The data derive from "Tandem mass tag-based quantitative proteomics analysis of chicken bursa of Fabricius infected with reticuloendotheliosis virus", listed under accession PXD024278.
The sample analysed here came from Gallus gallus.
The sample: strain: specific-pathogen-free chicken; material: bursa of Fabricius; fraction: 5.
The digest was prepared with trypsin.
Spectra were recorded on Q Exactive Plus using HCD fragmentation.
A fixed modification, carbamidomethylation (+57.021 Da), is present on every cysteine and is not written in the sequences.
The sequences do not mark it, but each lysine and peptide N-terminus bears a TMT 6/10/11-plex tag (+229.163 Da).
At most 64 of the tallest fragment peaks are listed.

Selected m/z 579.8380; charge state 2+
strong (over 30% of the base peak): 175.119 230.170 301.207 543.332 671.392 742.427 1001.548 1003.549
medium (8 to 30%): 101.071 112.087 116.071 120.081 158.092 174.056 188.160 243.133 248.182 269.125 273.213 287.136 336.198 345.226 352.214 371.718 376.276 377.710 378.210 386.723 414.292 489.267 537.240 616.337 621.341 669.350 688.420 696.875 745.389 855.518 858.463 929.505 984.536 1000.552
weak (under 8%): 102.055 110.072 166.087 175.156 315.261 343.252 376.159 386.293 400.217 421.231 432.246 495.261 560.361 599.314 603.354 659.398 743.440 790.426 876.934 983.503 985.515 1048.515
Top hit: ALEQALER
Reliability: very high
Modified residues: only the fixed ones | Elemental formula: C47[13C]4H88N13[15N]O16 | Mass error: +0.6 ppm | Bond coverage: 7 of 7 | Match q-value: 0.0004
What each peak is: 175.119 [y1], 230.170 [cleaved tag], 742.427 [b5], 543.332 [b3], 671.392 [b4], 301.207 [b1], 855.518 [b6], 616.337 [y5], 414.292 [b2], 858.463 [y7], 273.213 [a1], 158.092 [y1-NH3], 287.136 [y2-NH3], 112.087 [Imm-R-NH3], 745.389 [y6], 101.071 [Imm-Q], 421.231 [y7-NH3++], 102.055 [Imm-E], 599.314 [y5-NH3], 386.293 [a2], 400.217 [y3-NH3]